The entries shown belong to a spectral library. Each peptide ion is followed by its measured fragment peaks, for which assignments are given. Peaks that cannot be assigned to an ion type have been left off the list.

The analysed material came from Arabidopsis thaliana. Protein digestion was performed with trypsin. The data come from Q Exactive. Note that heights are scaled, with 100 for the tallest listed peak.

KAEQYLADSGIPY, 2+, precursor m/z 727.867
620.306	13	b5
733.390	10	b6
804.428	13	b7
919.454	15	b8
1045.501	19	b10-H2O
1063.511	73	b10
1148.594	40	a11
1158.573	22	b11-H2O
1176.596	100	b11
Probability: 0.99

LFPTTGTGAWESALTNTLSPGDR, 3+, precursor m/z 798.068
427.199	13	y4-NH3
444.223	68	y4
531.260	71	y5
644.341	45	y6
745.384	42	y7
842.401	17	y8-NH3
846.429	10	b9
859.430	61	y8
888.425	61	y17++
942.462	36	y9-H2O
943.451	17	y9-NH3
960.477	100	y9
1055.548	13	y10-H2O
1073.565	47	y10
1144.593	18	y11
1213.610	22	y12-H2O
1231.626	32	y12
Probability: 0.99